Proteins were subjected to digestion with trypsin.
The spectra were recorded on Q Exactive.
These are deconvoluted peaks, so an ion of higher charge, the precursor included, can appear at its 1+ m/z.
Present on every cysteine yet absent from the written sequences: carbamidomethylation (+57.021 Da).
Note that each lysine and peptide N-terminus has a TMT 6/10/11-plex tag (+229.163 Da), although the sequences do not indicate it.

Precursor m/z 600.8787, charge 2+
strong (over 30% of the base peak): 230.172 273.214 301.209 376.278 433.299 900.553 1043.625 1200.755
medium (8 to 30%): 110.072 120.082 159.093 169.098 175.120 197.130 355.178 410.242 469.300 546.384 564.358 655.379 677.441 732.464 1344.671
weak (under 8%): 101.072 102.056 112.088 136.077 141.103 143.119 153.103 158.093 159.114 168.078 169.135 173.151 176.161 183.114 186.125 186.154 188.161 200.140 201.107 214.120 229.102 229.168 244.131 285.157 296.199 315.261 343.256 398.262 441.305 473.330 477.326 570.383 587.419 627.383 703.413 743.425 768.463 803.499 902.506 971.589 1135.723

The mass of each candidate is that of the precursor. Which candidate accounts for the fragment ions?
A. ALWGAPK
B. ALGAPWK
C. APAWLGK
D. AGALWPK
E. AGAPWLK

APAWLGK, option C.

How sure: 90%
Not ruled out: APAWIGK	10%
Assigned peaks, assuming the first: {"y1": 376.28, "y2": 433.30, "y3": 546.38, "y4": 732.46, "y5": 803.50, "y6": 900.55, "b1": 301.21, "b2": 398.26, "b3": 469.30, "b4": 655.38, "b5": 768.46, "a1": 273.21, "a3": 441.31, "a4": 627.38, "prec": 1200.76, "PAW internal": 355.18, "immonium W": 159.09, "tag ion": 230.17}